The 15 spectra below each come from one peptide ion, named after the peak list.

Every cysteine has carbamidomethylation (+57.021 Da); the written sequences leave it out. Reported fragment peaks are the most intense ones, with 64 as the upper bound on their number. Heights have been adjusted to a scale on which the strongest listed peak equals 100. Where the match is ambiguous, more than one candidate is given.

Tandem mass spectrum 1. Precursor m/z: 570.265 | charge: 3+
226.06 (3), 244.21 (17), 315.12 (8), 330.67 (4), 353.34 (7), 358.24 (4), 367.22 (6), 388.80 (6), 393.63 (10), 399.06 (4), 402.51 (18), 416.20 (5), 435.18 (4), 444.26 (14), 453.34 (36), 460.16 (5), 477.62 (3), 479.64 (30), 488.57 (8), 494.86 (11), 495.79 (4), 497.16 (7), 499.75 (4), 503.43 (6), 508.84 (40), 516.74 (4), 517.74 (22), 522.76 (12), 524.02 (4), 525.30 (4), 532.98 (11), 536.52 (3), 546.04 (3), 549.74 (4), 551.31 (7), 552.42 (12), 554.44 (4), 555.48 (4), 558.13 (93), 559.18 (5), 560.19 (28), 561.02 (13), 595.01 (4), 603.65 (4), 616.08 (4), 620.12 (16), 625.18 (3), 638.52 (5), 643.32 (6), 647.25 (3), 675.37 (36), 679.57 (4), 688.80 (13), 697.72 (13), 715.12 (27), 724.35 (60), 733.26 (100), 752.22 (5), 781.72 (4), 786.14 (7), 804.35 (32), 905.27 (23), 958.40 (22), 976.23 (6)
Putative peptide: TRSDCLATEDGSTAPK
Confidence: high
Mods: only the fixed ones; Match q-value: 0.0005
Assignments: 226.06 y2-H2O | 244.21 y2 | 315.12 y3 | 393.63 y8-H2O²⁺ or b7-H2O²⁺ | 402.51 y8²⁺ or b7²⁺ | 416.20 y4 | 444.26 b8-H2O²⁺ or y9-H2O²⁺ | 453.34 y9²⁺ or b8²⁺ | 460.16 b4 | 479.64 y10-H2O²⁺ | 488.57 y10²⁺ | 508.84 b9-H2O²⁺ | 517.74 b9²⁺ | 560.19 y6 | 561.02 y6+i | 603.65 b11²⁺ | 620.12 b5 | 625.18 y12²⁺ | 647.25 b12²⁺ | 675.37 y7 | 688.80 b13-H2O²⁺ | 697.72 b13²⁺ | 715.12 b6-H2O | 724.35 b14-H2O²⁺ | 733.26 b6 or b14²⁺ | 905.27 y9 or b8 | 958.40 y10-H2O

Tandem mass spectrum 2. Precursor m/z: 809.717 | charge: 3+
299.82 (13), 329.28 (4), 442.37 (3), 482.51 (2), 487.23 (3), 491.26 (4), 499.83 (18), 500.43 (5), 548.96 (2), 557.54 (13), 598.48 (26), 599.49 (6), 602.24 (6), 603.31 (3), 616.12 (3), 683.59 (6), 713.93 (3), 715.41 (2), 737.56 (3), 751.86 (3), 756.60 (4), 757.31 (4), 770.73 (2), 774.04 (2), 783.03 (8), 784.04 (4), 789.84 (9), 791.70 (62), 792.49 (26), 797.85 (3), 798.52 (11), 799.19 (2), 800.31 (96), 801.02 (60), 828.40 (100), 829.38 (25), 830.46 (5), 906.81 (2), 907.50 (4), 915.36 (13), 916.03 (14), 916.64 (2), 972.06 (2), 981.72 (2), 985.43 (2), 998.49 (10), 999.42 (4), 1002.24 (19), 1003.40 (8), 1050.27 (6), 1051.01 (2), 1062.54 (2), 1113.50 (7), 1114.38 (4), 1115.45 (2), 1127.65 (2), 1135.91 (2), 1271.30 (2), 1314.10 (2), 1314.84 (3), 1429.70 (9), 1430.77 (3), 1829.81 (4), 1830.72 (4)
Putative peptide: SCVLRPDPHHDDNGNDLRPGR
Confidence: high
Mods: only the fixed ones; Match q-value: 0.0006
Assignments: 299.82 y5²⁺ or b5-H2O²⁺ | 329.28 y3 | 499.83 y9²⁺ | 557.54 y10²⁺ | 598.48 y5 | 599.49 y5+i | 683.59 y12²⁺ | 715.41 b12²⁺ | 751.86 y13²⁺ | 791.70 b14-H2O²⁺ or y14-H2O²⁺ | 800.31 y14²⁺ | 801.02 b14²⁺ | 828.40 b7 | 829.38 b7+i | 907.50 b8-H2O | 915.36 b16²⁺ | 972.06 b17²⁺ | 998.49 y9 | 999.42 y9+i | 1050.27 b18²⁺ | 1062.54 b9 | 1113.50 y10 | 1114.38 y10+i | 1429.70 b12 | 1430.77 b12+i | 1829.81 b16 | 1830.72 b16+i

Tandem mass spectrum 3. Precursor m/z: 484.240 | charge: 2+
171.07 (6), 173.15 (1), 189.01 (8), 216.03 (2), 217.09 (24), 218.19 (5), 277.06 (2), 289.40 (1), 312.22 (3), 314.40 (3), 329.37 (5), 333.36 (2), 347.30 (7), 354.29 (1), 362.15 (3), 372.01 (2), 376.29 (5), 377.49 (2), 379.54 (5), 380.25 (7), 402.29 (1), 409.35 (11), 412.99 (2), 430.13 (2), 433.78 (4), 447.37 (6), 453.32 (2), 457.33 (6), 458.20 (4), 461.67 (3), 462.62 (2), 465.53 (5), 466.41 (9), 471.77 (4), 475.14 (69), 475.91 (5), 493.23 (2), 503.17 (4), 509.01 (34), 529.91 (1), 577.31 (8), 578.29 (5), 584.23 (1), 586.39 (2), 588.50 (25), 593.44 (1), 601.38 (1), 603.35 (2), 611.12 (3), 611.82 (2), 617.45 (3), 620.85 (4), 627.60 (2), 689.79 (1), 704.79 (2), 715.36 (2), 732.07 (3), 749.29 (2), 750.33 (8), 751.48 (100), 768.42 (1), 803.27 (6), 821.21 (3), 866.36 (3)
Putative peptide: TDYLQEAK
Confidence: high
Mods: none; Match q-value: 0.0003
Assignments: 189.01 a2 | 217.09 b2 | 347.30 y3 | 362.15 b3-H2O | 380.25 b3 | 457.33 y4-H2O | 493.23 b4 | 588.50 y5 | 750.33 b6 | 751.48 y6 | 803.27 b7-H2O | 866.36 y7

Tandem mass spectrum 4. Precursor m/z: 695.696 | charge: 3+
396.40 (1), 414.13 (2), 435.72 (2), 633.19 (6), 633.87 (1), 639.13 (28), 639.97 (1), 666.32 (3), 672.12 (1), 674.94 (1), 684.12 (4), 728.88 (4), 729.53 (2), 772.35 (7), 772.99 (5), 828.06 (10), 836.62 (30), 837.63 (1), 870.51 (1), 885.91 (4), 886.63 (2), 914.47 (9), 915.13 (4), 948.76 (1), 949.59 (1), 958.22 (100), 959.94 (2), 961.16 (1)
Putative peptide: AVSGVQSGTVVDDGVQRPWK
Confidence: fairly high
Mods: none; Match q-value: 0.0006
Assignments: 414.13 b5 | 639.13 y18³⁺ | 728.88 y13²⁺ | 772.35 y14²⁺ | 836.62 y15²⁺ | 885.91 y16²⁺ | 914.47 y17²⁺ | 958.22 y18²⁺

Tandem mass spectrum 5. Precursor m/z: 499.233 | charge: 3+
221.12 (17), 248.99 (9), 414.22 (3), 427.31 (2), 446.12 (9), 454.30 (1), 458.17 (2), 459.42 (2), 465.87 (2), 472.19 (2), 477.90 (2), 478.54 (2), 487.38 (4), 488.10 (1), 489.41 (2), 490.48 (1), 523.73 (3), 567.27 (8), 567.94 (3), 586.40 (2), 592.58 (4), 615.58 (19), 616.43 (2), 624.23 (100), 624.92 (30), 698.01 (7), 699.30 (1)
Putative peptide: TFNSEM(ox)ALQSHSK
Confidence: high
Mods: oxidation on M6; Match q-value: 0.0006
Assignments: 221.12 a2 | 248.99 b2 | 459.42 y8²⁺ | 523.73 y9²⁺ | 567.27 y10²⁺ | 586.40 y5 | 615.58 y11-H2O²⁺ or y11-NH3²⁺ | 624.23 y11²⁺ | 698.01 y12²⁺ | 699.30 y6

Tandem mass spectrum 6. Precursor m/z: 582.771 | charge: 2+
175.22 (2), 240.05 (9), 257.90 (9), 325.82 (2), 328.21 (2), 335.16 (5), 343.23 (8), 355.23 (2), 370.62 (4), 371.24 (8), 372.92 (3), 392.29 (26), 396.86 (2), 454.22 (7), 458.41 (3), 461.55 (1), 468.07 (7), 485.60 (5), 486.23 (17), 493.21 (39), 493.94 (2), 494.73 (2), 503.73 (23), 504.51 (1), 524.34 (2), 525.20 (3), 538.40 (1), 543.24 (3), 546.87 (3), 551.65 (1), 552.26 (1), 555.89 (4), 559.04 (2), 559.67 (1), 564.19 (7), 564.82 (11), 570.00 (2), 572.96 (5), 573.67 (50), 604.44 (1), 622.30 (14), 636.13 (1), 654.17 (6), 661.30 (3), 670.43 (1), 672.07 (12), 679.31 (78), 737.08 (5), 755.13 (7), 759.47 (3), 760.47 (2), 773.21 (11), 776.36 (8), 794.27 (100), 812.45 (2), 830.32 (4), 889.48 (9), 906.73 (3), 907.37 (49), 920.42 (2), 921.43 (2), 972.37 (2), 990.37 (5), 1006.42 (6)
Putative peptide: ASVLDGETGCR
Confidence: high
Mods: only the fixed ones; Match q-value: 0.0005
Assignments: 240.05 b3-H2O | 335.16 y2 | 343.23 a4 | 371.24 b4 | 392.29 y3 | 454.22 y8²⁺ | 486.23 b5 | 493.21 y4 | 503.73 y9²⁺ | 525.20 b6-H2O | 543.24 b6 | 573.67 precursor-H2O²⁺ | 622.30 y5 | 661.30 y6-H2O | 679.31 y6 | 773.21 b8 | 776.36 y7-H2O | 794.27 y7 | 812.45 b9-H2O | 830.32 b9 | 907.37 y8 | 972.37 b10-H2O | 990.37 b10 | 1006.42 y9

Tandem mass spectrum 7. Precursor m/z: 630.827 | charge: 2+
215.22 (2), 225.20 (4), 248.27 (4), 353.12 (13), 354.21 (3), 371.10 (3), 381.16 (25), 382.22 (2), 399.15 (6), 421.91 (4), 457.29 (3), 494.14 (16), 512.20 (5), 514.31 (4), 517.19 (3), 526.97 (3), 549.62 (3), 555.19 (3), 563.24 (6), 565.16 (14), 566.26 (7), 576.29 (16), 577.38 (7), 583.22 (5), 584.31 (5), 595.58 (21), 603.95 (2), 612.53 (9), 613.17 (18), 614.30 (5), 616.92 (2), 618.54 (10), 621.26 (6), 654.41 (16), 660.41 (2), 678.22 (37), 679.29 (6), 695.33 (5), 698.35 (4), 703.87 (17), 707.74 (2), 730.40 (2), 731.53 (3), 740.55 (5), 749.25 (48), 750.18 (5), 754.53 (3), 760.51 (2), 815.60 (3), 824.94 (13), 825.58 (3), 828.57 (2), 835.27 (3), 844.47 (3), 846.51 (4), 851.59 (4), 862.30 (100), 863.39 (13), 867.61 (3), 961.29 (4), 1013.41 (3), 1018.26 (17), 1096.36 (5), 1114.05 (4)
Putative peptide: ELGVLADWETK
Confidence: high
Mods: none; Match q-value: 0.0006
Assignments: 371.10 a4 | 381.16 b4-H2O | 382.22 b4-H2O+i | 399.15 b4 | 494.14 b5-H2O | 512.20 b5 | 563.24 y4 | 565.16 b6-H2O | 583.22 b6 | 678.22 y5 | 679.29 y5+i | 698.35 b7 | 749.25 y6 | 750.18 y6+i | 862.30 y7 | 863.39 y7+i | 1013.41 b9 | 1018.26 y9 | 1096.36 b10-H2O

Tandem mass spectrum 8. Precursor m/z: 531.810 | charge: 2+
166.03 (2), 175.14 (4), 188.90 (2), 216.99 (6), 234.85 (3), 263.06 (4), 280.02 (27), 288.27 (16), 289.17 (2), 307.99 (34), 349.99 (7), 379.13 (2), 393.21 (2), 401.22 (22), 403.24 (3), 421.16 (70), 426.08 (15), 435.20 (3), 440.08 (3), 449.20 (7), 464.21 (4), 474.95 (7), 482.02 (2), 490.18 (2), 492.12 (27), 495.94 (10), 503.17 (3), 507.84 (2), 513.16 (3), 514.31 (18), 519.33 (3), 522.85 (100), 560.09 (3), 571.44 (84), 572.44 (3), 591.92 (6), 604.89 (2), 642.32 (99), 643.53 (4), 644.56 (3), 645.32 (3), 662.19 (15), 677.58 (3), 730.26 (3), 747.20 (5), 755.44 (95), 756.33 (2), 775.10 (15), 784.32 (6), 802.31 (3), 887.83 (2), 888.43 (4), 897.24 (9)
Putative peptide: CFLAGLIIR
Confidence: high
Mods: only the fixed ones; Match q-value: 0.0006
Assignments: 175.14 y1 | 280.02 a2 | 288.27 y2 | 307.99 b2 | 393.21 a3 | 401.22 y3 | 403.24 b3-H2O | 421.16 b3 | 464.21 a4 | 492.12 b4 | 514.31 y4 | 522.85 precursor-H2O²⁺ | 571.44 y5 | 572.44 y5+i | 642.32 y6 | 662.19 b6 | 755.44 y7 | 756.33 y7+i | 888.43 b8

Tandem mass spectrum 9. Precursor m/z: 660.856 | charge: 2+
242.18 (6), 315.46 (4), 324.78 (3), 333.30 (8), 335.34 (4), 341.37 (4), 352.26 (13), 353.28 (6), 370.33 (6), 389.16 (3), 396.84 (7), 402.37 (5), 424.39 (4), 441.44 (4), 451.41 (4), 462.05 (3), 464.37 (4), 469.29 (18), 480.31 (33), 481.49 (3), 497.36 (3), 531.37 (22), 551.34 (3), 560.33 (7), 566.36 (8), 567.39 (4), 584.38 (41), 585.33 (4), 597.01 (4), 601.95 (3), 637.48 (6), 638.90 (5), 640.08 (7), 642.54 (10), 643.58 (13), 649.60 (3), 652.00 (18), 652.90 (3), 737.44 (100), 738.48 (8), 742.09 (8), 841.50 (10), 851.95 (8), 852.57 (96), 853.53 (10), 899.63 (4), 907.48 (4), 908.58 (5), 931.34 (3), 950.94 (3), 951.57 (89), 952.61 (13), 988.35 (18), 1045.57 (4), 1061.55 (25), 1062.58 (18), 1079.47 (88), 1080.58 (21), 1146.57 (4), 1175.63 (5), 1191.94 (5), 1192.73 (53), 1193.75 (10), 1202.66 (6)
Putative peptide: KLQVDAWFGTR
Confidence: high
Mods: none; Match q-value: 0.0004
Assignments: 242.18 b2 | 333.30 y3 | 352.26 b3-H2O | 370.33 b3 | 441.44 a4 | 451.41 b4-H2O | 469.29 b4 | 480.31 y4 | 481.49 y4+i | 531.37 y9-H2O²⁺ | 566.36 b5-H2O | 584.38 b5 | 585.33 b5+i | 597.01 y10²⁺ | 637.48 b6-H2O | 652.00 precursor-H2O²⁺ | 737.44 y6 | 738.48 y6+i | 841.50 b7 | 852.57 y7 | 853.53 y7+i | 951.57 y8 | 952.61 y8+i | 988.35 b8 | 1045.57 b9 | 1061.55 y9-H2O | 1062.58 y9-H2O+i | 1079.47 y9 | 1080.58 y9+i | 1146.57 b10 | 1175.63 y10-NH3 | 1192.73 y10 | 1193.75 y10+i

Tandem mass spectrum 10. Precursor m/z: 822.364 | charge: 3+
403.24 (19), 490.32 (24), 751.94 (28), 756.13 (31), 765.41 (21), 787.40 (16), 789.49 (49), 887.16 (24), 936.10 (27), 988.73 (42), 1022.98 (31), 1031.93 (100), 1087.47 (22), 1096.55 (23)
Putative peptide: DTTEDDLHELCEAFGEISEVR
Confidence: fairly high
Mods: only the fixed ones; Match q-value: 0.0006
Assignments: 403.24 y3 | 490.32 y4 | 765.41 b13²⁺ | 789.49 y7 | 988.73 b17²⁺ | 1022.98 b18-H2O²⁺ | 1031.93 b18²⁺ | 1087.47 b19-H2O²⁺ | 1096.55 b19²⁺

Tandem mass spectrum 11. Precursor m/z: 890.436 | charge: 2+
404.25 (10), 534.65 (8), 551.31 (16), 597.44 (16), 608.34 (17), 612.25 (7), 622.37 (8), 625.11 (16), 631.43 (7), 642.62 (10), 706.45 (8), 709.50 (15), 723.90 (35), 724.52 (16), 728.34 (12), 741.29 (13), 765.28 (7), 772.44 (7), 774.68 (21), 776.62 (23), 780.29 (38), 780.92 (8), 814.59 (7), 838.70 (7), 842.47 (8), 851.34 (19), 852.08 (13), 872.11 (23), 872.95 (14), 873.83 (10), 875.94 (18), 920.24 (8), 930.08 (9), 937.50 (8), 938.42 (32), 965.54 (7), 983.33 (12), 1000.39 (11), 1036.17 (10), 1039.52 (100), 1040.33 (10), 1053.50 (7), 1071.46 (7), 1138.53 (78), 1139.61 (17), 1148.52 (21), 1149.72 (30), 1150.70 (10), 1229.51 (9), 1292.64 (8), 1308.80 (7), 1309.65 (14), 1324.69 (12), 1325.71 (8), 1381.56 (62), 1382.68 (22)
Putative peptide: NNGLGWVTSAASAFDAAK
Confidence: high
Mods: none; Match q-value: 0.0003
Assignments: 404.25 y4 | 551.31 y5 | 622.37 y6 | 625.11 b6-NH3 | 709.50 y7 | 741.29 b7 | 776.62 y16²⁺ | 780.29 y8 | 814.59 a8 | 842.47 b8 | 851.34 y9 | 938.42 y10 | 983.33 b10-NH3 | 1000.39 b10 | 1039.52 y11 | 1040.33 y11+i | 1053.50 b11-H2O | 1071.46 b11 | 1138.53 y12 | 1139.61 y12+i | 1229.51 b13 | 1324.69 y13 | 1325.71 y13+i | 1381.56 y14 | 1382.68 y14+i

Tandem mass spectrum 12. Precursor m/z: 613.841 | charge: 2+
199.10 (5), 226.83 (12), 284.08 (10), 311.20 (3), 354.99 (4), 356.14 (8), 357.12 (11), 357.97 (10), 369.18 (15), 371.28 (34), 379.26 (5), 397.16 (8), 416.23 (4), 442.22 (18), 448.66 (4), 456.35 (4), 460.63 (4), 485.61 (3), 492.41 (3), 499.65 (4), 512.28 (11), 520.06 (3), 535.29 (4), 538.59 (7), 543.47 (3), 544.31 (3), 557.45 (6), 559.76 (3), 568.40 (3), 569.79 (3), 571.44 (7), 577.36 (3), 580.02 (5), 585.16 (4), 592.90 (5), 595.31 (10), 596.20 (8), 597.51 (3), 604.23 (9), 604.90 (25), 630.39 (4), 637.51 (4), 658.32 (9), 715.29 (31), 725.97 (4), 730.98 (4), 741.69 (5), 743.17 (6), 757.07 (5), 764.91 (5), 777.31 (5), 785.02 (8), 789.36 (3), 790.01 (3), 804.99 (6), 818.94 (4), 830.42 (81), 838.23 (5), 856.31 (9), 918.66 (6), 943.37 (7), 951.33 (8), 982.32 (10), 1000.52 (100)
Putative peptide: IIGLDGSEAPVR
Confidence: high
Mods: none; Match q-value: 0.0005
Assignments: 199.10 a2 | 226.83 b2 | 284.08 b3 | 369.18 a4 | 371.28 y3 | 379.26 b4-H2O | 397.16 b4 | 442.22 y4 | 512.28 b5 | 571.44 y5 | 604.90 precursor-H2O²⁺ | 658.32 y6 | 715.29 y7 | 830.42 y8 | 856.31 b9 | 943.37 y9 | 982.32 y10-H2O | 1000.52 y10

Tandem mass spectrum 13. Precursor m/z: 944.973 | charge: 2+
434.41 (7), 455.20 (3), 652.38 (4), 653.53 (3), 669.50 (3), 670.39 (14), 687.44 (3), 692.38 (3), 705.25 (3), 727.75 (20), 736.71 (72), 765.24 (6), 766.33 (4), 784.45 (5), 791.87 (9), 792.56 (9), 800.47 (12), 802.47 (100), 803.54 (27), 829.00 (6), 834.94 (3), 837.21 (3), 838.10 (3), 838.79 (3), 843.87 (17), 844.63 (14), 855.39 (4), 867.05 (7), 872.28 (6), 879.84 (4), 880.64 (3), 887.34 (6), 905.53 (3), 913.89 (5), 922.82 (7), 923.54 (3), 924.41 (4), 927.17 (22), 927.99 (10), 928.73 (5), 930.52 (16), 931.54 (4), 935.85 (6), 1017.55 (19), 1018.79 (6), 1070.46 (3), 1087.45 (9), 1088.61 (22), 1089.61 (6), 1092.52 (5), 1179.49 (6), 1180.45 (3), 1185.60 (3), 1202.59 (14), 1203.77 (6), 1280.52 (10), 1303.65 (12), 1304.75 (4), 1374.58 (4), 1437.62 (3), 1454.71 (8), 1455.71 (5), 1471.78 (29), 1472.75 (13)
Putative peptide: MASQPATNASKPATVQMR
Confidence: high
Mods: none; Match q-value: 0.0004
Assignments: 652.38 y12²⁺ | 705.25 y6 | 736.71 y14²⁺ | 792.56 b16²⁺ | 800.47 y15²⁺ | 802.47 y7 | 803.54 y7+i | 843.87 y16²⁺ | 855.39 b9-NH3 | 872.28 b9 | 930.52 y8 | 931.54 y8+i | 1017.55 y9 | 1070.46 b11-NH3 | 1087.45 b11 | 1088.61 y10 | 1089.61 y10+i | 1185.60 y11-NH3 | 1202.59 y11 | 1203.77 y11+i | 1303.65 y12 | 1304.75 y12+i | 1437.62 b15-H2O | 1454.71 y14-NH3 | 1455.71 b15 | 1471.78 y14 | 1472.75 y14+i

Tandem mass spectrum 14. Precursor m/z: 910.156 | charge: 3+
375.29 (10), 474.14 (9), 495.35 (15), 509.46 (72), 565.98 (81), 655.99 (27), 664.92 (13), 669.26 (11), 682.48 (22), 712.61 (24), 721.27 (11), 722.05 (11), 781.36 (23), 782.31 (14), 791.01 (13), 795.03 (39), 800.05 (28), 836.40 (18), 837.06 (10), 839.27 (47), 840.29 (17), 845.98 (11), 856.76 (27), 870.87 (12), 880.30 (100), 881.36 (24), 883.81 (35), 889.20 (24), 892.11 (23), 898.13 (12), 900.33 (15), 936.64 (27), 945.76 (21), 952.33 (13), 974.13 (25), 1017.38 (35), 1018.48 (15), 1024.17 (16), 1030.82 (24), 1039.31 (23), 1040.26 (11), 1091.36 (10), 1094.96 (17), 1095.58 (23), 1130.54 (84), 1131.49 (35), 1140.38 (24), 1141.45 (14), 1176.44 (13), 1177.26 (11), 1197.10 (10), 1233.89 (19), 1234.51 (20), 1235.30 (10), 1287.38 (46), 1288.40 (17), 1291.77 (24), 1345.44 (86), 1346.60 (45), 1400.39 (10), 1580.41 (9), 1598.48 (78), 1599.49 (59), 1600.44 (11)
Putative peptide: LLSRPDVVHLPTIFTSLGLEYDDK
Confidence: high
Mods: none; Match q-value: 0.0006
Assignments: 509.46 b9²⁺ | 565.98 b10²⁺ | 664.92 b12²⁺ | 669.26 y5 | 721.27 b13²⁺ or y19³⁺ | 781.36 b7 | 795.03 b14²⁺ | 836.40 b15-H2O²⁺ | 839.27 y7 | 840.29 y7+i | 856.76 y15²⁺ | 880.30 b8 | 881.36 b8+i | 889.20 b16²⁺ | 945.76 b17²⁺ | 952.33 y8 | 974.13 b18²⁺ or y17²⁺ | 1017.38 b9 | 1018.48 b9+i | 1024.17 y18²⁺ | 1030.82 b19²⁺ | 1039.31 y9 | 1040.26 y9+i | 1094.96 b20²⁺ | 1130.54 b10 | 1131.49 b10+i | 1140.38 y10 | 1141.45 y10+i | 1176.44 b21²⁺ | 1234.51 b22²⁺ | 1287.38 y11 | 1288.40 y11+i | 1291.77 b23²⁺ | 1400.39 y12 | 1598.48 y14 | 1599.49 y14+i

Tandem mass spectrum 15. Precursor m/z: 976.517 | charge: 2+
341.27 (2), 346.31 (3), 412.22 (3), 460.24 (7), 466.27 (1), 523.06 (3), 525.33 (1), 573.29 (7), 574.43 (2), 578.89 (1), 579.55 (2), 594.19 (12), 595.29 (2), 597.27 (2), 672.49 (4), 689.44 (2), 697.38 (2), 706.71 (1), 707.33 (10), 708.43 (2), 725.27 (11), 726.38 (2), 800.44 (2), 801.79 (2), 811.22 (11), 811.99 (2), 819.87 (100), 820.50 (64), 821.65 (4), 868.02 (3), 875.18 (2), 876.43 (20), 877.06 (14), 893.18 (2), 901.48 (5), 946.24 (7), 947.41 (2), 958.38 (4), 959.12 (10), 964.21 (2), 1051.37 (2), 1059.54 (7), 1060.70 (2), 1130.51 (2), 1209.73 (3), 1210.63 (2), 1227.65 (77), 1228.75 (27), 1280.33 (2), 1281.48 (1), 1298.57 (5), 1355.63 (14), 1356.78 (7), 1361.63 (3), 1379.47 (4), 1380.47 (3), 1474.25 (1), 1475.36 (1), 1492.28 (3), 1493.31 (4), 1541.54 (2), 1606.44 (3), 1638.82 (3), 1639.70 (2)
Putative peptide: LSLPGEGAPAASTQVINGGGR
Confidence: high
Mods: none; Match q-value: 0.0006
Assignments: 346.31 y4 | 460.24 y5 | 573.29 y6 | 574.43 y6+i | 597.27 b6 | 672.49 y7 | 697.38 a8 | 707.33 b8-H2O | 708.43 b8-H2O+i | 725.27 b8 | 726.38 b8+i | 800.44 y8 | 819.87 y18²⁺ | 876.43 y19²⁺ | 901.48 y9 | 1059.54 y11 | 1060.70 y11+i | 1130.51 y12 | 1209.73 y13-H2O | 1227.65 y13 | 1228.75 y13+i | 1298.57 y14 | 1355.63 y15 | 1356.78 y15+i | 1361.63 b15-H2O | 1638.82 y18 | 1639.70 y18+i

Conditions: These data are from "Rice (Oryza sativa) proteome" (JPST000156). Species: Oryza sativa. Digestion: trypsin. Mass spectrometer: LTQ Orbitrap. Expect fragment mass errors of up to 0.5 m/z.